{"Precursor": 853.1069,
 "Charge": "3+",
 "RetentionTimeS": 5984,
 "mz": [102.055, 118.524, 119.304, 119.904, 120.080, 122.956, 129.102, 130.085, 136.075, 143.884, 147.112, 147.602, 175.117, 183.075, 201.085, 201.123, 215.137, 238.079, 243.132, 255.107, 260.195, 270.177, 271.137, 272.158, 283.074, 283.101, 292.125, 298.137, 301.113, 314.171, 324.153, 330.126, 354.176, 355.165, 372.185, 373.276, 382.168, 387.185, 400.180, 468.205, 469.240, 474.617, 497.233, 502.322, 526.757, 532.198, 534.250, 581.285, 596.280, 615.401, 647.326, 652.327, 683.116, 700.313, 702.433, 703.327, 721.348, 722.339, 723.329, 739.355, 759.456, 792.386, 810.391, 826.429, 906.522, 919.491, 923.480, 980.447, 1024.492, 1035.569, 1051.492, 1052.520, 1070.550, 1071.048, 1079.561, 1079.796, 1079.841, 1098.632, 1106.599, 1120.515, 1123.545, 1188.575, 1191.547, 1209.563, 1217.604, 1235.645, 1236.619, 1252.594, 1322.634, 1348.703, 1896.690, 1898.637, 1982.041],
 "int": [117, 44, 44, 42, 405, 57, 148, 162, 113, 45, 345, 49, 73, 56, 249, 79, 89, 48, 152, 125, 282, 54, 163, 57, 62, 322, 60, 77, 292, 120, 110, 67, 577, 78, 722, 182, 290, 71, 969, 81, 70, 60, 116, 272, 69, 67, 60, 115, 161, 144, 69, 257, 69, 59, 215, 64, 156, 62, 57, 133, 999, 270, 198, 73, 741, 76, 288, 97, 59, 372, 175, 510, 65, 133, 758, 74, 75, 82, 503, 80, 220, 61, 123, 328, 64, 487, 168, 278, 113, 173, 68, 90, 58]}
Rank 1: EGGGVPPEGSLASAIEAEFGSLEILK
Match probability: 99%
Modified residues: none; Error: +1.2 ppm; Backbone bonds with an ion: 18 of 25; Observed mass: 2556.299 Da
Fragment annotation: y7 759.456; b5 400.180; y21++ 1079.561; y8 906.522; a5 372.185; y10 1106.599; y11 1235.645; immonium F 120.080; y9 1035.569; y1 147.112; b14 1209.563; b4-H2O 283.101; b4 301.113; b5-H2O 382.168; y2 260.195; y4 502.322; internal-EA 201.085; y6 702.433; y3 373.276; b12 1051.492; internal-GGGV 271.137; y1-NH3 130.085; internal-IE 243.132; y1-H2O 129.102; y5 615.401; y21-NH3++ 1071.048; b14-H2O 1191.547; internal-AIE 314.171; a1 102.055; b6 497.233; internal-PPEGSL 581.285; b15 1322.634; internal-PPE 324.153; b11 980.447; internal-IE-CO 215.137; internal-PPEGS 468.205; b13-H2O 1120.515; internal-SL 201.123; internal-EGSL 387.185; a6 469.240; internal-EAE 330.126; y21-H2O++ 1070.550; internal-FGS 292.125; internal-SLA 272.158; b8 723.329; internal-EA-H2O 183.075

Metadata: Biological source: Marchantia polymorpha. Sample conditions: run type: fraction series; material: thallus with rhizoids; pooled conditions: Tak-1, Tak-2, Mpfer-1, Mpmri-1; extract: strong cation exchange fractionation; fraction: SCX fraction 7. The proteins had been digested by trypsin. Acquisition details: instrument Q Exactive Plus, fragmentation HCD.